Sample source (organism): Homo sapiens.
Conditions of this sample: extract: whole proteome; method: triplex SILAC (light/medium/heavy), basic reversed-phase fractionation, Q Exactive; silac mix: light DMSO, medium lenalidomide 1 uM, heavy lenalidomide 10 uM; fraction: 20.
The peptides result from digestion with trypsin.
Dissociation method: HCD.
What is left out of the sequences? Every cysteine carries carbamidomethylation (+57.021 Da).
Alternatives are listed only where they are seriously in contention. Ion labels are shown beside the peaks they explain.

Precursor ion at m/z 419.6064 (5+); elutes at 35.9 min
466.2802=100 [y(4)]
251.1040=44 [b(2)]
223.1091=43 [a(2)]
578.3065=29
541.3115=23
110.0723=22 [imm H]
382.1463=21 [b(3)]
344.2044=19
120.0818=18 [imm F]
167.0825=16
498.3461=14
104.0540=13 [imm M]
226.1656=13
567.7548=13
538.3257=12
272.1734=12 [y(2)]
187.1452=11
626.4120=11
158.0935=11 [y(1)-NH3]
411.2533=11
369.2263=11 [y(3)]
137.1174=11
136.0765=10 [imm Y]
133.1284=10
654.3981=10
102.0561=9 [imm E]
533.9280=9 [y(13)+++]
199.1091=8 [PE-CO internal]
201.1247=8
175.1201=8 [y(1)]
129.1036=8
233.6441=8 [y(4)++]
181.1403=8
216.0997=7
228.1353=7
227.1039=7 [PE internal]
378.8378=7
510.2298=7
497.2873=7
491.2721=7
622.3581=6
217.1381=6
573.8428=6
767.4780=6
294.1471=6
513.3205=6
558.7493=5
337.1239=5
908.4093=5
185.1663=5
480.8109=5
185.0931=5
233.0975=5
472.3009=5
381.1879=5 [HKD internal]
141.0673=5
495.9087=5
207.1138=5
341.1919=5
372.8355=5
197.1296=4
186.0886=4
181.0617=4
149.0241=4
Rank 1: SYMIPENEFHHKDPPPR
Estimated probability: 90%
Molecular formula: C94H136N26O27S | Matched intensity: 48% | Observed mass: 2092.996 Da | Residues whose order the peaks leave open: S1-Y2, P5-D13